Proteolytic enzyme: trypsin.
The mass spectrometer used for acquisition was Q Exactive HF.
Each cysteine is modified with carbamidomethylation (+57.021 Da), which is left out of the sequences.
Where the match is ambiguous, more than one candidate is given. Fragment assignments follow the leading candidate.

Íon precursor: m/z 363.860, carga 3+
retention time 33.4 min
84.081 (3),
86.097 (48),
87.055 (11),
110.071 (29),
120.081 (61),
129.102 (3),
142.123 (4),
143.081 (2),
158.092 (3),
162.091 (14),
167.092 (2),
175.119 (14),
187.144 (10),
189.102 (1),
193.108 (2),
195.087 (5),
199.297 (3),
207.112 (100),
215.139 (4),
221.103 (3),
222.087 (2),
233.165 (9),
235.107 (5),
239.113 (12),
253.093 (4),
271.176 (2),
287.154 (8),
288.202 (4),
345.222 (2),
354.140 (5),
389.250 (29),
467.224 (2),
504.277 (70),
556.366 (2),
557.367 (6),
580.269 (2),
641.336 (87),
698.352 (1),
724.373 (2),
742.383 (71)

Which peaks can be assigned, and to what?
175.119 = y1, 288.202 = y2, 389.250 = y3, 504.277 = y4, 641.336 = y5, 742.383 = y6, 235.107 = b2, 158.092 = y1-NH3, 271.176 = y2-NH3, 724.373 = y6-H2O, 207.112 = a2, 187.144 = internal IT-CO, 215.139 = internal IT, 221.103 = internal TH-H2O, 239.113 = internal TH, 253.093 = internal HD, 354.140 = internal THD, 467.224 = internal ITHD, 86.097 = Imm-L/I, 110.071 = Imm-H, 120.081 = Imm-F

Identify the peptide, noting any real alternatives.
SFITHDTIR
Certainty: secure, 99%

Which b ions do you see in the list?
b2.

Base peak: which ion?
m/z 207.112 is identified as a2, representing the first 2 residues (SF), charge 1+, minus CO.